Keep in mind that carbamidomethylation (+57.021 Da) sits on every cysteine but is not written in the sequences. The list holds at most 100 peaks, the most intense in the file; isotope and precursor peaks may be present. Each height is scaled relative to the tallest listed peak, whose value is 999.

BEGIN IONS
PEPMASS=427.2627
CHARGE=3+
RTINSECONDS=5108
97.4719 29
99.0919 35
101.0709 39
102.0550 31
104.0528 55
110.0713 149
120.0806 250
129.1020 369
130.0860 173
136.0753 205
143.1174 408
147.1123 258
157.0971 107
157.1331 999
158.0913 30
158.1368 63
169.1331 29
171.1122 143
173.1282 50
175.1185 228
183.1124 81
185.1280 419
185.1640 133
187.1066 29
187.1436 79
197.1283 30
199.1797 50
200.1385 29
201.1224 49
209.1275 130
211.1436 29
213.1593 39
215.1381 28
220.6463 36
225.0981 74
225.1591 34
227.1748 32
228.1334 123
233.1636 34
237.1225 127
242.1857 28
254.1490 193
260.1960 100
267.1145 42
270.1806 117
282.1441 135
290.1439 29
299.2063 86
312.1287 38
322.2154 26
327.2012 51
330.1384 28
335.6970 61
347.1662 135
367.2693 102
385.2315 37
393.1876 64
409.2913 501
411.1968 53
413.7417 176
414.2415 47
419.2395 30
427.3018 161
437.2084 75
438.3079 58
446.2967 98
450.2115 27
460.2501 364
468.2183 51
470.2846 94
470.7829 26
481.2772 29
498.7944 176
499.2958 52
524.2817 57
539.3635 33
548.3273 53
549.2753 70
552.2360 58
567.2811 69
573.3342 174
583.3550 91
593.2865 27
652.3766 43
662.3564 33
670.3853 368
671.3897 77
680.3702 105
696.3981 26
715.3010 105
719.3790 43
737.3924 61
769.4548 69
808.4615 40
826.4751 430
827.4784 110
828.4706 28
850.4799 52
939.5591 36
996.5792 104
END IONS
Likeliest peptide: ALVGLGVSHSVLK (confident)
Mods: none; Monoisotopic mass: 1278.7660 Da; Mass error: +0.2 ppm; Bond coverage: 10 of 12; From protein: Cytochrome b-c1 complex subunit 2, mitochondrial (Uqcrc2, Q9DB77); Organism: Mus musculus; Neutral mass: 1278.766 Da; Specificity: one end was not made by the enzyme; Residues the ladder does not order: A1-L2, S10-V11
Peak identities:
110.0713: H immonium
129.1020: y1-H2O
130.0860: y1-NH3
147.1123: y1
157.1331: a2
158.1368: a2 isotope
185.1280: b2
215.1381: y4-NH3++
228.1334: int(GLG)
242.1857: y2-H2O
260.1960: y2
270.1806: int(LVG)
312.1287: int(SHS)
327.2012: int(VGLG)
335.6970: y6++
385.2315: y7++
411.1968: int(VSHS)
413.7417: y8++
414.2415: y8++ isotope
446.2967: y4
470.2846: y9++
470.7829: y9++ isotope
498.7944: y10++
499.2958: y10++ isotope
548.3273: y11++
583.3550: y5
652.3766: y6-H2O
670.3853: y6
671.3897: y6 isotope
769.4548: y7
808.4615: y8-H2O
826.4751: y8
827.4784: y8 isotope
939.5591: y9
996.5792: y10

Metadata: The specimen is from Mus musculus. Sample conditions: genotype: wild type. The protease here was trypsin. Mass spectrometer Q Exactive Plus, fragmentation HCD.